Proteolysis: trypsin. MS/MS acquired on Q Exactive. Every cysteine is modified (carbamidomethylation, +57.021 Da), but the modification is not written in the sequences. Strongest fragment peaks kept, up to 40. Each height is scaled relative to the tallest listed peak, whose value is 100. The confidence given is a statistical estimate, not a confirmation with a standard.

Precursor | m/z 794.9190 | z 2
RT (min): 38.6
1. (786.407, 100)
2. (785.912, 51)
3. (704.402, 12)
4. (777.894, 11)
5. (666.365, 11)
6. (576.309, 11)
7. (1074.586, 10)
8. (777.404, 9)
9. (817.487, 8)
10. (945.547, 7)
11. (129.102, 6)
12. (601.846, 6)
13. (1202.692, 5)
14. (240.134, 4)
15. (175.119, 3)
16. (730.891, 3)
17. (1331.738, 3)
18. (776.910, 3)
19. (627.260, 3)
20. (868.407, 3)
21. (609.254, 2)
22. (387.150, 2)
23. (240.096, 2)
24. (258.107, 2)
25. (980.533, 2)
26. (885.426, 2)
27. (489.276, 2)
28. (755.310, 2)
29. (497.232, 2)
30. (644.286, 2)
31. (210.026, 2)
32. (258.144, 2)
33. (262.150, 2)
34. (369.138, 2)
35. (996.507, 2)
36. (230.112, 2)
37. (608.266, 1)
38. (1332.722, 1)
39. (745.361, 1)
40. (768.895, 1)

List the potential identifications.
QEEKEQIKSLNSR
Posterior probability: 0.99

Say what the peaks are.
175.119 is y_1; 230.112 is a_2; 240.096 is b_2-H2O; 240.134 is int EK-H2O; 258.107 is b_2; 258.144 is int EK; 262.150 is y_2; 369.138 is b_3-H2O; 387.150 is b_3; 489.276 is y_4; 497.232 is b_4-H2O; 576.309 is y_5; 601.846 is y_10^2+; 627.260 is b_5-NH3; 644.286 is b_5; 666.365 is y_11^2+; 704.402 is y_6; 730.891 is y_12^2+; 755.310 is b_6-NH3; 785.912 is p-H2O^2+; 786.407 is p-NH3^2+; 817.487 is y_7; 868.407 is b_7-NH3; 885.426 is b_7; 945.547 is y_8; 996.507 is b_8-NH3; 1074.586 is y_9; 1202.692 is y_10; 1331.738 is y_11

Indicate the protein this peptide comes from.
Keratin, type II cuticular Hb3 (KRT83, P78385, Homo sapiens), residues 109 to 121; the same sequence is also encoded elsewhere (other genes: 3).